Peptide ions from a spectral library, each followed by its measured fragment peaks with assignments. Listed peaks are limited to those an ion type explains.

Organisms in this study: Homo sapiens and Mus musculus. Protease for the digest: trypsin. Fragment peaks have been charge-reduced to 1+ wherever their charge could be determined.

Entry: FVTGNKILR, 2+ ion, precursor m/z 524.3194
(120.080,27%) immonium F
(175.118,6%) y1
(219.148,41%) a2
(247.142,13%) b2
(348.188,3%) b3
(401.288,2%) y3
(442.268,3%) y8-17(2+)
(529.380,1%) y4
(700.440,13%) y6
(783.471,2%) y7-18
(801.488,100%) y7
(900.558,13%) y8
(1047.629,57%) precursor
Reliability: secure, 99%